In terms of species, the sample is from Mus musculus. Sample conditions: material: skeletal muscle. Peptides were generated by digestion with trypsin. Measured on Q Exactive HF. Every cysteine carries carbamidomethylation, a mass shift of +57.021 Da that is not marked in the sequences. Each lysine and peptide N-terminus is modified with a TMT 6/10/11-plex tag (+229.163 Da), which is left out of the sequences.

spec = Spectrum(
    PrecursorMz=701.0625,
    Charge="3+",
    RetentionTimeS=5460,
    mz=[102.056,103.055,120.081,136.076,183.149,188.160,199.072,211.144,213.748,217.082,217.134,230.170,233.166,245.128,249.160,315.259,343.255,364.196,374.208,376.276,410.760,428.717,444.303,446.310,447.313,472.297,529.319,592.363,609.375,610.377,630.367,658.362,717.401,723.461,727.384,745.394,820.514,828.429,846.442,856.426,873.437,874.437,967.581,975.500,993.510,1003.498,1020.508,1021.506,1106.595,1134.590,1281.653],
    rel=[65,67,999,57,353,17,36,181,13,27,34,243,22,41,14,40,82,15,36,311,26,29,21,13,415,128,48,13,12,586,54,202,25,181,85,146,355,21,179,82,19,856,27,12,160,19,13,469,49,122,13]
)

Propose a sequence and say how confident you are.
{"LEGESEFLFPLYAK": 0.99}

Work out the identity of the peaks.
102.056 imm E, 120.081 imm F, 136.076 imm Y, 183.149 internal PL-CO, 199.072 internal ES-H2O, 211.144 internal PL, 217.082 internal ES, 217.134 internal FP-CO, 230.170 tag ion, 245.128 internal FP, 315.259 a_1, 343.255 b_1, 374.208 internal PLY, 376.276 y_1, 410.760 y_5^2, 444.303 a_2, 447.313 y_2, 472.297 b_2, 529.319 b_3, 592.363 y_3-H2O, 610.377 y_3, 630.367 a_4, 658.362 b_4, 717.401 a_5, 723.461 y_4, 727.384 b_5-H2O, 745.394 b_5, 820.514 y_5, 846.442 a_6, 856.426 b_6-H2O, 874.437 b_6, 967.581 y_6, 993.510 a_7, 1003.498 b_7-H2O, 1021.506 b_7, 1106.595 a_8, 1134.590 b_8, 1281.653 b_9